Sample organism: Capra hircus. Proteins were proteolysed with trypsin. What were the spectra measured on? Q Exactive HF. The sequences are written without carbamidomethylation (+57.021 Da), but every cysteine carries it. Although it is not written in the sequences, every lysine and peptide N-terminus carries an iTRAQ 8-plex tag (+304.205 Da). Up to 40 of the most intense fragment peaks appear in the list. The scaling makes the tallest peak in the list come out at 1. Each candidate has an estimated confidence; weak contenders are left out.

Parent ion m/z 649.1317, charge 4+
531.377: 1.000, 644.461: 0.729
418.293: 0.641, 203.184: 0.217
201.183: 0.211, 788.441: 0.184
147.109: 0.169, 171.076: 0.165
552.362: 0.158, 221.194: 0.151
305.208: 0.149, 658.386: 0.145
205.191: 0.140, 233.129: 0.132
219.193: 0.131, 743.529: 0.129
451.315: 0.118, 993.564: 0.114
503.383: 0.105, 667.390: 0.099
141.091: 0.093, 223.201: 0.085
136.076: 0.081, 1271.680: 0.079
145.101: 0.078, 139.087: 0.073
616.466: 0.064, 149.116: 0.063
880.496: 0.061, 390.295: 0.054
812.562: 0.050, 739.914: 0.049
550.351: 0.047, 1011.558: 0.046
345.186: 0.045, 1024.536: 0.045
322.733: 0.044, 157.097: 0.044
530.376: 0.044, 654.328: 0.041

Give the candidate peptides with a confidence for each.
LLIVSTSPYSEKDTK
Assignment confidence: 99%
Other candidates: nothing close

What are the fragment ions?
136.076 -> imm Y, 305.208 -> intact tag, 390.295 -> a1, 418.293 -> b1, 451.315 -> y1, 503.383 -> a2, 531.377 -> b2, 550.351 -> y4²⁺, 552.362 -> y2, 616.466 -> a3, 644.461 -> b3, 658.386 -> y6²⁺, 667.390 -> y3, 739.914 -> y7²⁺, 743.529 -> b4, 788.441 -> y8²⁺

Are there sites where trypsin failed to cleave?
1 left uncut: after K12.

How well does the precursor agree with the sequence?
theoretical_mz=649.1358; error=-6.4 ppm.

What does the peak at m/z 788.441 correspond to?
m/z 788.441 = y8²⁺; the last 8 residues (PYSEKDTK), charge 2+.